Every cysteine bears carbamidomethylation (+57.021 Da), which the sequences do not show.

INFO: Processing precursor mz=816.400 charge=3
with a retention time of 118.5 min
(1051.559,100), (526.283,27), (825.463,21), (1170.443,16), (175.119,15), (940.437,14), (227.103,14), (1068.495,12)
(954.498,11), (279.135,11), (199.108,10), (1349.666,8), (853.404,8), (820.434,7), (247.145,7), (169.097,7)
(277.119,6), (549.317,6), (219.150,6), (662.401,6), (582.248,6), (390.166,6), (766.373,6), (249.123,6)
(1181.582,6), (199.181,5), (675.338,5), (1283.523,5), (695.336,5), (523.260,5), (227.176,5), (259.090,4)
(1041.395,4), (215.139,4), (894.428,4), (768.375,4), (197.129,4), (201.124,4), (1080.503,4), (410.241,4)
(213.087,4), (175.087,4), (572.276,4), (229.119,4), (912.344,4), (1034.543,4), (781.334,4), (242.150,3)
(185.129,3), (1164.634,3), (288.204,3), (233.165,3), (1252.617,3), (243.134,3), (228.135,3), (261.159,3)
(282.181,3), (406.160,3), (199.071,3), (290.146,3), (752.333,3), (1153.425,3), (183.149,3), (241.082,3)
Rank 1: VFIM[Dioxidation]DNCEELIPEYLNFIR
Assignment confidence: very likely, 85%
Next best: something else - long shot, 15%
Elemental formula: C110H167N25O34S2 | Monoisotopic mass: 2446.1549 Da | Share of listed intensity explained: 64% | Residues the ladder does not order: V1-F2, I3-M4, D5-N6, C7-E8, N16-F17
Fragment annotation: 175.119 y1; 199.108 int. PE-CO; 199.181 int. LI-CO; 215.139 int. EL-CO; 219.150 a2; 227.103 int. PE; 227.176 int. LI; 228.135 int. LN; 233.165 int. FI-CO; 241.082 int. EE-H2O; 243.134 int. EL; 247.145 b2; 259.090 int. EE; 261.159 int. FI; 288.204 y2; 390.166 int. PEY; 523.260 b4; 526.283 y8++; 549.317 y4; 662.401 y5; 752.333 b6; 825.463 y6; 954.498 y7; 1034.543 y8-NH3; 1041.395 b8; 1051.559 y8; 1153.425 b9-NH3; 1164.634 y9; 1170.443 b9; 1283.523 b10

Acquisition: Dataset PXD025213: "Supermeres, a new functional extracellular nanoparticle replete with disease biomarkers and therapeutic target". The sample was taken from Homo sapiens. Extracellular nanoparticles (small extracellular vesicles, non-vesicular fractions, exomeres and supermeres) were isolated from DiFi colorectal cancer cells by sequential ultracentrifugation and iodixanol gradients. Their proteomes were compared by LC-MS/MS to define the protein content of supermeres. The enzyme used for digestion was trypsin. The mass spectrometer used was Q Exactive Plus, with HCD as the fragmentation method.